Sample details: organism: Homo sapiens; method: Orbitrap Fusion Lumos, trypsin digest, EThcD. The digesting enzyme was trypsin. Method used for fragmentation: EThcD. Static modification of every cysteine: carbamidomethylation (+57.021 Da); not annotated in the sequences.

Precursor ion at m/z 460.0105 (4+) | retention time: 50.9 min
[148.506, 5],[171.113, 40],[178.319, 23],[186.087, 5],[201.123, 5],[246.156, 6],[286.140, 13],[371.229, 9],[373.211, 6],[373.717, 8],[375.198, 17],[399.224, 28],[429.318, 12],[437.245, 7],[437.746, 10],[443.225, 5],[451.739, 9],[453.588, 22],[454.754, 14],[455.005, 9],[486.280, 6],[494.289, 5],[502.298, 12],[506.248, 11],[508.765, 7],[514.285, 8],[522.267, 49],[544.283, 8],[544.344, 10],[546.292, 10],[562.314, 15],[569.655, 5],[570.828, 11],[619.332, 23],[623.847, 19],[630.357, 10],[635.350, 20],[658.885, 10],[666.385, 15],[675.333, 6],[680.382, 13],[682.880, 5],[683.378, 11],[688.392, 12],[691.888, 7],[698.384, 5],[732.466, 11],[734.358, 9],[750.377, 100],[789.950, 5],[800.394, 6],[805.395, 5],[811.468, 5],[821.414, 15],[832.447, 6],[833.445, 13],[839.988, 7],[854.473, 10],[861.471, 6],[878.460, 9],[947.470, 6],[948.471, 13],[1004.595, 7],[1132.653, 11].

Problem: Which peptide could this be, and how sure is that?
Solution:
1. RGDKVPAQASLLEVPEK (98%)

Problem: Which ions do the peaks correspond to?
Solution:
mz,ion
562.314,b11^2+
570.828,c11^2+
683.378,b13^2+
854.473,c16^2+
514.285,c10^2+
691.888,c13^2+
373.211,y3
832.447,y16-NH3^2+
789.950,c15^2+
682.880,z13^2+
811.468,z7
698.384,z6

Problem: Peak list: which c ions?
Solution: c10, c11, c13, c15 and c16.